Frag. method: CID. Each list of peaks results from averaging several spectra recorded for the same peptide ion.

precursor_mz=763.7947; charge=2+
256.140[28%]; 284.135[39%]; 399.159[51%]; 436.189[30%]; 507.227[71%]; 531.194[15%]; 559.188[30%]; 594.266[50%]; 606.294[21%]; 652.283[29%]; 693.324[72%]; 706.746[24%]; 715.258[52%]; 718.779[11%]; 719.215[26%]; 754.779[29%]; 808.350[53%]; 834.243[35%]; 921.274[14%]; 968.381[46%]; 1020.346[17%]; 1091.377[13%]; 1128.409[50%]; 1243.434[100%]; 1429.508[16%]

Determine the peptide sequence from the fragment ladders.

The precursor ion at m/z 763.7947 carries charge 2+, so its neutral mass is 1525.575 Da.

y ladder (C-terminus first), start = water + proton (19.018):
y? 436.189: +417.171 = a gap of unknown composition
y? 507.227: +71.038 = A
y? 606.294: +99.067 = V
y? 693.324: +87.030 = S
y? 808.350: +115.026 = D
y? 968.381: +160.031 = a gap (could be C + G, in either order)
y? 1128.409: +160.028 = a gap (could be C + G, in either order)
y? 1243.434: +115.025 = D
y? 1429.508: +186.074 = W
Mass difference, last y ion to MH+: 97.07 = P

b ladder, starting at 1.007 for a proton, read from the N-terminus:
b2 284.135: +283.128 = a gap (could be P + W, in either order)
b3 399.159: +115.024 = D
b? 559.188: +160.029 = a gap (could be C + G, in either order)
b? 719.215: +160.027 = a gap (could be C + G, in either order)
b? 834.243: +115.028 = D
b? 921.274: +87.031 = S
b? 1020.346: +99.072 = V
b? 1091.377: +71.031 = A
MH+ minus water minus the last b ion: 417.19 = a gap of unknown composition

Putting the steps together: PWD[160.029 Da][160.027 Da]DSVA[417.171 Da]. This is not a full sequence.

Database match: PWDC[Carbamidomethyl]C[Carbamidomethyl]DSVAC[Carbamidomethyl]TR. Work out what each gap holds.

160.029: C[Carbamidomethyl], 160.031 by calculation
160.027: C[Carbamidomethyl], 160.031 by calculation
417.171: C[Carbamidomethyl]TR, 417.179 by calculation
The peptide's calculated mass is 1525.575 Da.

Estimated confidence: very high, 99%
Peak labels:
ion	m/z
y3	436.189
y4	507.227
y5	606.294
y6	693.324
y7	808.350
y8	968.381
y9	1128.409
y10	1243.434
y11	1429.508
y11^2	715.258
b2	284.135
b3	399.159
b4	559.188
b5	719.215
b6	834.243
b7	921.274
b8	1020.346
b9	1091.377
y11-NH3^2	706.746
a2	256.140
a4	531.194
parent-H2O^2	754.779